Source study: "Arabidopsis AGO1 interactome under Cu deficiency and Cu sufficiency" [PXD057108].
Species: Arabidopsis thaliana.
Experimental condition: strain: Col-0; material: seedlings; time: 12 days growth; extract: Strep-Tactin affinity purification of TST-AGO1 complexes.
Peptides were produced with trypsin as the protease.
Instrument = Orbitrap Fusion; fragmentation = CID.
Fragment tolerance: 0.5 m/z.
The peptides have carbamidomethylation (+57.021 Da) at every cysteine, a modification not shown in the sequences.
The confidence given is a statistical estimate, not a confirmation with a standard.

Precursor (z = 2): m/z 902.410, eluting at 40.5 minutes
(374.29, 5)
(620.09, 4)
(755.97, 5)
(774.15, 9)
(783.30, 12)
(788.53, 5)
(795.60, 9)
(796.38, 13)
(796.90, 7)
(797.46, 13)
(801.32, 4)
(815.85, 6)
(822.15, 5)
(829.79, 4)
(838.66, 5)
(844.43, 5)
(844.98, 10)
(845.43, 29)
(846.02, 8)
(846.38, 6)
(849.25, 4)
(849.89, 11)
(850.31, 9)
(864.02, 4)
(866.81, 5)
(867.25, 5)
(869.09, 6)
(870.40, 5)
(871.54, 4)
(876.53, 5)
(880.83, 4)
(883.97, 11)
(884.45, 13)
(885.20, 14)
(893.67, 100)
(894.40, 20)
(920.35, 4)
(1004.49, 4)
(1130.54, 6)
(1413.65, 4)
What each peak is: 893.67 = prec-H2O 2+, 884.45 = b8, 783.30 = y6, 774.15 = y13 2+, 1130.54 = y9, 374.29 = y3, 920.35 = y7, 1413.65 = b12-NH3, 1004.49 = b9-NH3
Shortlist:
1. QESQSNPLHYMDQAR (high, 99%)
Molecular formula: C74H114N24O27S | Monoisotopic mass: 1802.8006 Da | Explained intensity: 39% | Observed mass: 1802.805 Da | Residues whose order the peaks leave open: Q1-E2, S3-N6, P7-L8, Y10-D12, Q13-R15